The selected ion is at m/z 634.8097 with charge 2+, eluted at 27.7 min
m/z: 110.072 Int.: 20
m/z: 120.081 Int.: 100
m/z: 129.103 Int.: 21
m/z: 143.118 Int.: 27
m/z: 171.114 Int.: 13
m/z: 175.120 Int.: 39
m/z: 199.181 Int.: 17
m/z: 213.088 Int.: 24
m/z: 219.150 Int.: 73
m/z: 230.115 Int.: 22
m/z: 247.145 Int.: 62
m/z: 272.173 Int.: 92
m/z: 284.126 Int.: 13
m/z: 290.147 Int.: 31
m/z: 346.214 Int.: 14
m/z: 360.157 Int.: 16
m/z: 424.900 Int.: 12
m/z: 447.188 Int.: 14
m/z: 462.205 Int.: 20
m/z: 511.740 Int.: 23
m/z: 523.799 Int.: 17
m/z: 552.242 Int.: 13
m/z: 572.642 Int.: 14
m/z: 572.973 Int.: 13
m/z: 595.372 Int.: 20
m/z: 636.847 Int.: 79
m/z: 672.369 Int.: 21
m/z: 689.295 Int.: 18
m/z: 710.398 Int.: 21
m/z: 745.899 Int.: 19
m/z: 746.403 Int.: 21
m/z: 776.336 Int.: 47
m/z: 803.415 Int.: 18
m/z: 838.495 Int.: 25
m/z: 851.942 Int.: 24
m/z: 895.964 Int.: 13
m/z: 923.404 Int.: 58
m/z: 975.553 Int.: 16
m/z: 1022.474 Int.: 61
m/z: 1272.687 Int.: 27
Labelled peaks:
120.081,F immonium
219.150,a2
247.145,b2
1022.474,y8
923.404,y7
776.336,y6
175.120,y1
290.147,y2
511.740,y8++
110.072,H immonium
462.205,y7++
346.214,b3
552.242,y4
Peptide call: FVVFSHFDDR (prob. 0.99)
Formula: C60H81N15O16
Calculated mass: 1267.5986 Da
Mass error: +4.9 ppm
Share of listed intensity explained: 47%
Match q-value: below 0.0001
Protein's organism: Nitratidesulfovibrio vulgaris
Residues the ladder does not order: F1-V2, S5-H6, F7-D8

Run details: The study covers Nitratidesulfovibrio vulgaris str. Hildenborough and Methanococcus maripaludis S2. Sample details: material: whole cells; medium: CCMA medium, anaerobic, 37 °C; time: stationary phase. Cleavage enzyme: trypsin. Measured on Orbitrap Exploris 480 (HCD).